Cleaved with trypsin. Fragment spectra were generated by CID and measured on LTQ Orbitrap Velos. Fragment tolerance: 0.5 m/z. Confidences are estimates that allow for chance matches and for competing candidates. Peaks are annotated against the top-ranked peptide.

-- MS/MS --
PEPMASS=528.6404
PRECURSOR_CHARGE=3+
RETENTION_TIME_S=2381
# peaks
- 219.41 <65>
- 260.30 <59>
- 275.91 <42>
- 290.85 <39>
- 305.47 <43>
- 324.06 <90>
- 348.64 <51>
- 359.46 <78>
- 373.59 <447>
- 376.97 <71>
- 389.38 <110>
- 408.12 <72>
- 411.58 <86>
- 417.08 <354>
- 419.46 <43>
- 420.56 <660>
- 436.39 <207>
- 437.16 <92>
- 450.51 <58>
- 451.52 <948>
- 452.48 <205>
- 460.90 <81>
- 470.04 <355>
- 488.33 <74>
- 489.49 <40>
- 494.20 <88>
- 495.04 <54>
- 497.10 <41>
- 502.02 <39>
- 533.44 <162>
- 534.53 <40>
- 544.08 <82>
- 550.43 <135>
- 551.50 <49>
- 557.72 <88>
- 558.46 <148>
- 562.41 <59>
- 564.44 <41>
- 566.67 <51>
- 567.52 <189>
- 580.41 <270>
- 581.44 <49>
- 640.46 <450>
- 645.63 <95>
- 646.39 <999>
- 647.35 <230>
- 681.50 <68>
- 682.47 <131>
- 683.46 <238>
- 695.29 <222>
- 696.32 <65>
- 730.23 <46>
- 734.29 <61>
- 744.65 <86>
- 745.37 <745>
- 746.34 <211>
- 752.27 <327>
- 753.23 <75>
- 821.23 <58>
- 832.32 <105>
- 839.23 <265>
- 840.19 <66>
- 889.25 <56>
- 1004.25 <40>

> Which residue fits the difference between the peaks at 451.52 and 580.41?
A difference of 128.89 is observed; it matches glutamate (E), residue mass 129.04.

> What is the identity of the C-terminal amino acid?
Residue: lysine (K).

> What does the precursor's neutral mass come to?
M = (m/z − 1.00728) × 3 = 1582.899 Da.

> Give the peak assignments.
{"373.59": "b4++", "417.08": "b5++", "420.56": "y5++", "436.39": "b6-H2O++", "451.52": "y1+", "452.48": "y1+ 13C", "460.90": "y6-H2O++", "470.04": "y6++", "533.44": "b2+", "534.53": "b2+ 13C", "558.46": "b8-H2O++", "567.52": "b8++", "580.41": "y2+", "581.44": "y2+ 13C", "646.39": "b3+", "647.35": "b3+ 13C", "695.29": "y3+", "696.32": "y3+ 13C", "745.37": "b4+", "746.34": "b4+ 13C", "752.27": "y4+", "753.23": "y4+ 13C", "832.32": "b5+", "839.23": "y5+", "840.19": "y5+ 13C"}

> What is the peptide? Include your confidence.
* (+304.21)-DLIVSGDEK(+304.21): 0.99